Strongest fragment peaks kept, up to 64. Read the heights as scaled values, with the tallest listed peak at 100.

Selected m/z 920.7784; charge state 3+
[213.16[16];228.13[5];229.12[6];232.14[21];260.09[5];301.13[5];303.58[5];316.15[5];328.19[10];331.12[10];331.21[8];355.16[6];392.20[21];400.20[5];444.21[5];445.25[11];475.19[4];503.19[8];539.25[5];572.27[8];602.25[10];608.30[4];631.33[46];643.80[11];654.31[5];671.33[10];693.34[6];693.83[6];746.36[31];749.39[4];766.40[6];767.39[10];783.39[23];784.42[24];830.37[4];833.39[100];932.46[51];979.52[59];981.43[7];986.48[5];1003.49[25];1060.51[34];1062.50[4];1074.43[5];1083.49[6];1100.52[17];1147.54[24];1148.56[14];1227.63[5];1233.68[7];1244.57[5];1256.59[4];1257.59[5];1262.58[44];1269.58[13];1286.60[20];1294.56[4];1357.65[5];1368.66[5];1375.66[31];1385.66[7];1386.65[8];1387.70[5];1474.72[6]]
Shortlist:
1) LVTDQNISDNWVIDSGAVSDWNVGR	firm, 99%
Molecular formula: C119H182N34O42
Calculated monoisotopic mass: 2759.3151 Da
Precursor mass error: -0.6 ppm
Explained intensity: 72%
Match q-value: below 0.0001
Protein match: Low molecular weight phosphotyrosine protein phosphatase (ACP1, P11064)
Residues: 30-54
Taxon: Bos taurus
Neutral mass: 2759.313 Da
Annotation: 232.14 y2 | 331.21 y3 | 445.25 y4 | 631.33 y5 | 746.36 y6 | 833.39 y7 | 932.46 y8 | 1003.49 y9 | 1060.51 y10 | 1147.54 y11 | 1262.58 y12 | 1375.66 y13 | 1474.72 y14 | 213.16 b2 | 671.33 b6 | 784.42 b7 | 986.48 b9 | 1100.52 b10 | 1286.60 b11 | 1385.66 b12 | 1244.57 y12-H2O | 1357.65 y13-H2O | 654.31 b6-NH3 | 767.39 b7-NH3 | 1083.49 b10-NH3 | 1269.58 b11-NH3 | 228.13 internal-NI | 229.12 internal-ID | 260.09 internal-DSG | 301.13 internal-NW | 316.15 internal-VTD | 328.19 internal-VID | 331.12 internal-DSGA | 400.20 internal-NWV | 503.19 internal-SDNW | 1386.65 b12 iso1

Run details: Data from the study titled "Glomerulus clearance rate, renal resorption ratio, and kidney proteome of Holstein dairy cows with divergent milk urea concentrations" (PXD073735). Source organism: Bos taurus. The sample: strain: German Holstein; material: kidney cortex and medulla; medium: total mixed ration, 15% crude protein. Protease: trypsin. What were the spectra measured on? Q Exactive HF.